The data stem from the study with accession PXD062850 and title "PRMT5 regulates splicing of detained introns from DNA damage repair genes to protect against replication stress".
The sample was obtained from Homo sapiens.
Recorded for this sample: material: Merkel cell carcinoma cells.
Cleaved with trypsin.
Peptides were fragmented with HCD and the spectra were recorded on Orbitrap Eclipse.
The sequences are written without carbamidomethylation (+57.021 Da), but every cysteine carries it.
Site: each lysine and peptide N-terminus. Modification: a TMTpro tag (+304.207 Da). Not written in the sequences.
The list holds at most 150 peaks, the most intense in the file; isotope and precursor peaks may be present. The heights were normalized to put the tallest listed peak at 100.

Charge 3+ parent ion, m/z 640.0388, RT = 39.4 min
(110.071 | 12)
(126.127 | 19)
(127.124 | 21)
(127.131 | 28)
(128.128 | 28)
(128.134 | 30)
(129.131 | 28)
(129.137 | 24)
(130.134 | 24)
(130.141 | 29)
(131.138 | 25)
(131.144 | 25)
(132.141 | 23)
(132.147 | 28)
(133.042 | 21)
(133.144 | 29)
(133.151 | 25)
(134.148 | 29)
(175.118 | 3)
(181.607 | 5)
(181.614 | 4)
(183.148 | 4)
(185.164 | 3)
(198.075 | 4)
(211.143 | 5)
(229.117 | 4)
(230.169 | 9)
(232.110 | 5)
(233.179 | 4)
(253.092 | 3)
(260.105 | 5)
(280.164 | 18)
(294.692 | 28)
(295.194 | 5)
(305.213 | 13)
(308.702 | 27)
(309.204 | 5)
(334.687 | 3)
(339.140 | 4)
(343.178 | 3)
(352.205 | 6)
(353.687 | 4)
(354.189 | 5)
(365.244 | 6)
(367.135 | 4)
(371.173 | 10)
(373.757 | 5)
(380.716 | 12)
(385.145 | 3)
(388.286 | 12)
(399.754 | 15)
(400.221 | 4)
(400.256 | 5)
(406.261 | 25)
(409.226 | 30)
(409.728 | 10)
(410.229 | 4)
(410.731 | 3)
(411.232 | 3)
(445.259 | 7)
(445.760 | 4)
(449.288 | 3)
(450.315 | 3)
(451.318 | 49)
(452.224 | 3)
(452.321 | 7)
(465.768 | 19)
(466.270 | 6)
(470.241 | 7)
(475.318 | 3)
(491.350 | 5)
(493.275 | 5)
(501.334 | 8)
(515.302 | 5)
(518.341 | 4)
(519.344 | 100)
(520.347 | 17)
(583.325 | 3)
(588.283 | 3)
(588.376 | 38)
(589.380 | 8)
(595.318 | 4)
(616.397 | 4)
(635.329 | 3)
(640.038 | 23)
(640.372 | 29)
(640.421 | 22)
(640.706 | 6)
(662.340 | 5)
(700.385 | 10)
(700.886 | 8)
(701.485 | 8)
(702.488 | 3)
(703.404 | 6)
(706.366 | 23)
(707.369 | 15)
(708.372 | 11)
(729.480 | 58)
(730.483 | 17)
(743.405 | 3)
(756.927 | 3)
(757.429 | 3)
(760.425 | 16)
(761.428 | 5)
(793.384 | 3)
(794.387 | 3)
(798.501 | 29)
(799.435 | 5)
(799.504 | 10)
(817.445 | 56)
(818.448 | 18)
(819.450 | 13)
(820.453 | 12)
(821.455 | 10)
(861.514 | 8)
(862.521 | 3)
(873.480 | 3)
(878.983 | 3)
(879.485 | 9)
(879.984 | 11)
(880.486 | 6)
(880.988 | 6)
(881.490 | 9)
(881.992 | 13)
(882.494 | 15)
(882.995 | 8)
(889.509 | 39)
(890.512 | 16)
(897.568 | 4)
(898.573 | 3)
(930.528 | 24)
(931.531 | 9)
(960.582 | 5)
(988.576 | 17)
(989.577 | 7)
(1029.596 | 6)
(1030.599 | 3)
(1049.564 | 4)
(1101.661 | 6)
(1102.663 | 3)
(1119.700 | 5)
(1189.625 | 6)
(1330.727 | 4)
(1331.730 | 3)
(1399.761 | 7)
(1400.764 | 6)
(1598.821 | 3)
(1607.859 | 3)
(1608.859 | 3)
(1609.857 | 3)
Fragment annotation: 519.344 b2, 729.480 b4, 817.445 y5, 451.318 y1, 889.509 b5, 588.376 y2, 409.226 y5++, 128.134 reporter, 133.144 reporter, 640.372 prec+++ M+1, 130.141 reporter, 134.148 reporter, 129.131 reporter, 132.147 reporter, 294.692 y2++, 127.131 reporter, 128.128 reporter, 131.144 reporter, 133.151 reporter, 406.261 b1, 131.138 reporter, 129.137 reporter, 930.528 y6, 130.134 reporter, 132.141 reporter, 640.038 prec+++, 127.124 reporter, 133.042 immonium C(cam), 126.127 reporter, 465.768 y6++, 818.448 y5 M+1, 988.576 b6, 520.347 b2 M+1, 730.483 b4 M+1, 890.512 b5 M+1, 760.425 y4, 305.213 whole tag, 819.450 y5 M+2, 110.071 immonium H, 380.716 y4++, 820.453 y5 M+3, 409.728 y5++ M+1, 371.173 internal PLC, 700.385 y10++, 931.531 y6 M+1, 701.485 a4, 700.886 y10++ M+1, 501.334 b2-H2O, 861.514 a5, 589.380 y2 M+1, 452.321 y1 M+1, 1399.761 y10, 989.577 b6 M+1, 470.241 internal PLCV, 1029.596 y7, 703.404 y3, 352.205 y3++, 466.270 y6++ M+1, 1189.625 y8, 1400.764 y10 M+1, 640.706 prec+++ M+2, 1101.661 b7, 491.350 a2, 515.302 y7++, 960.582 a6, 295.194 y2++ M+1, 799.435 y5-H2O, 232.110 internal CV-CO, 211.143 internal LP, 761.428 y4 M+1, 260.105 internal CV, 400.221 y5-H2O++, 410.229 y5++ M+2, 595.318 y8++, 183.148 internal LP-CO, 616.397 b3, 1330.727 b10, 367.135 internal GGDH, 410.731 y5++ M+3, 1331.730 b10 M+1, 756.927 y11++, 253.092 internal DH, 1102.663 b7 M+1, 583.325 internal PLCVI, 862.521 a5 M+1, 1030.599 y7 M+1, 757.429 y11++ M+1, 702.488 a4 M+1
Matches:
1) TLPLCVIGGDHK (confident)
Modified residues: only the fixed ones; Chemical formula: C73[13C]14H146N18[15N]4O23S; Error: -3.0 ppm; Intensity explained: 76%; Cleavages seen: 11 of 11; Protein's organism: Homo sapiens; Precursor neutral mass: 1917.095 Da